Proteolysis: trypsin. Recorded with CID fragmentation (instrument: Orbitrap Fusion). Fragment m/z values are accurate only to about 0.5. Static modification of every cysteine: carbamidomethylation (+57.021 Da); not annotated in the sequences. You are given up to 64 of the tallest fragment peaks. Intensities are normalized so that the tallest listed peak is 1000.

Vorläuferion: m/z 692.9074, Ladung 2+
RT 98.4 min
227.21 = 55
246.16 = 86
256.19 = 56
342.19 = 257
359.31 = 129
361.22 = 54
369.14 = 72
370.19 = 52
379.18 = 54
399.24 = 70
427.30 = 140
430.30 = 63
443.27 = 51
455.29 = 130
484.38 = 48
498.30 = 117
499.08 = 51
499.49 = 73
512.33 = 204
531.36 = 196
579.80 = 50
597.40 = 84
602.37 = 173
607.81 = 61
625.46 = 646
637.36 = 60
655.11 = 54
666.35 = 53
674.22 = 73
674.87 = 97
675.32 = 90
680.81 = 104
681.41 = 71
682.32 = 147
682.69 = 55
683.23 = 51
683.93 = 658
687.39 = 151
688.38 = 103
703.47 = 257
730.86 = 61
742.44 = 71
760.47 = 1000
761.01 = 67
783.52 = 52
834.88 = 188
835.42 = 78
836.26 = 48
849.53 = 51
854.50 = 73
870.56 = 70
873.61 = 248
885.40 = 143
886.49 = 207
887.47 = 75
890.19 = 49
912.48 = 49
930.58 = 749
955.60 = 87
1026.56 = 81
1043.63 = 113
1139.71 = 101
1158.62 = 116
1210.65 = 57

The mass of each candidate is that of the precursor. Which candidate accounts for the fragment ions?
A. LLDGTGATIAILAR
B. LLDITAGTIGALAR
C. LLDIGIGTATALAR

C, namely LLDIGIGTATALAR. b and y ions with a match: 14 for A, 15 for B and 24 for C.

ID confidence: almost certain, 99%
Matched peaks:
246.16  y2
359.31  y3
430.30  y4
531.36  y5
602.37  y6
703.47  y7
760.47  y8
873.61  y9
930.58  y10
1043.63  y11
1158.62  y12
579.80  y12++
227.21  b2
342.19  b3
455.29  b4
512.33  b5
625.46  b6
682.32  b7
783.52  b8
854.50  b9
955.60  b10
1026.56  b11
1139.71  b12
1210.65  b13
742.44  y8-H2O
912.48  y10-H2O
427.30  a4
484.38  a5
597.40  a6
683.93  prec-H2O++